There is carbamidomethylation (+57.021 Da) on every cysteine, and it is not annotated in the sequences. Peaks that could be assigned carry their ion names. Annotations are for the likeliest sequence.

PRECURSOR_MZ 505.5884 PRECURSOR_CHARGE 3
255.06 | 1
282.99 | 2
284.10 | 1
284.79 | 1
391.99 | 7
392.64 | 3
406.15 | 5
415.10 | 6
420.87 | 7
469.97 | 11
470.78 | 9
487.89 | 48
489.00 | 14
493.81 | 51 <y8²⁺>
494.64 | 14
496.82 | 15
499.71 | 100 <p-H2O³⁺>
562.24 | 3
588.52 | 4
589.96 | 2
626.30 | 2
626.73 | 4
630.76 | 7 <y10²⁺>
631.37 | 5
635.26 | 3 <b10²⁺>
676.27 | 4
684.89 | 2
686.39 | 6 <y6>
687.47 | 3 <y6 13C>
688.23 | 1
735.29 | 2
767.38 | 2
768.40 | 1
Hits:
- [Delta:H(2)C(2)]-LDHHYHSQPQVK: 0.85
Modifications: an acetaldehyde adduct on the N-terminus; Mass error: +0.5 ppm; Intensity explained: 49%; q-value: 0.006; Observed mass: 1513.743 Da; Residues whose order the peaks leave open: L1-D2, Y5-H6, S7-Q10, V11-K12

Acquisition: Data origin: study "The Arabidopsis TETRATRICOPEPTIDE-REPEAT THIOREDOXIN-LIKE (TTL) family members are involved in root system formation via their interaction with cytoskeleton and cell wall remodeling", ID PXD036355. The analysed material came from Arabidopsis thaliana. Sample details: material: seedlings (2-week-old); extract: anti-GFP immunoprecipitate. Proteolysis: trypsin. Spectra from Orbitrap Fusion. Fragment masses are of low resolution, good to about 0.5 m/z.